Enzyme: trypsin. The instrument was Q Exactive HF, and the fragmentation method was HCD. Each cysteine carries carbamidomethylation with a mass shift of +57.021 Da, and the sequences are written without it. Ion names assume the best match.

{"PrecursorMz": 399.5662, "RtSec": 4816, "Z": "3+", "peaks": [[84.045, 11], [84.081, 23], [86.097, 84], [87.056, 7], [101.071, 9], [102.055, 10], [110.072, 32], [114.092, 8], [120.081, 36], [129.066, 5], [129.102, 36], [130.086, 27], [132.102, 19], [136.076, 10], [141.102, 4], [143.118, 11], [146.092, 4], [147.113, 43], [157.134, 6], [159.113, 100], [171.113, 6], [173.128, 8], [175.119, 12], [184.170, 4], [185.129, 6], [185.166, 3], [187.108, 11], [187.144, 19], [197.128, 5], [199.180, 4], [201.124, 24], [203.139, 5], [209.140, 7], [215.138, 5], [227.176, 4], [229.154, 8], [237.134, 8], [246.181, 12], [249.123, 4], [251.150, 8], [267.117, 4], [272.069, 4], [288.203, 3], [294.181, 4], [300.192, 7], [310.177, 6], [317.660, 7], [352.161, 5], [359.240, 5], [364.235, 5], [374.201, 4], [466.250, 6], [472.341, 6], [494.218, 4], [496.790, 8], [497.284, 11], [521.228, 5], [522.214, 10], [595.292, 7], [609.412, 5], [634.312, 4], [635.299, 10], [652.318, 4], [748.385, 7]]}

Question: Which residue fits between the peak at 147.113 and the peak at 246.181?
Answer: They sit 99.068 apart, and that matches valine (V) (residue mass 99.068).

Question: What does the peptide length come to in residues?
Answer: Residue count: 10.

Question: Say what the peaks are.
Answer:
| m/z | ion |
|---|---|
| 147.113 | y1 +K |
| 246.181 | y2 +V |
| 609.412 | y5 +HLL |
| 187.108 | b2 +SV |
| 129.102 | y1-H2O |
| 130.086 | y1-NH3 |
| 229.154 | y2-NH3 |
| 497.284 | y8-NH3^2 |
| 159.113 | a2 |
| 199.180 | LL-CO internal |
| 227.176 | LL internal |
| 251.150 | LH internal |
| 364.235 | LHL internal |
| 84.045 | Imm-Q-NH3 |
| 84.081 | Imm-K-NH3 |
| 86.097 | Imm-L/I |
| 101.071 | Imm-Q |
| 110.072 | Imm-H |

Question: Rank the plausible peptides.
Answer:
#1 SVQCLHLLVK (0.99)

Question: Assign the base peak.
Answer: The peak at m/z 159.113 is a2: the first 2 residues (SV), charge 1+, minus CO.

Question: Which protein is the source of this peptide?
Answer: Peptidyl-prolyl cis-trans isomerase (pinn-1, Q9N492, Caenorhabditis elegans), residues 49 to 58.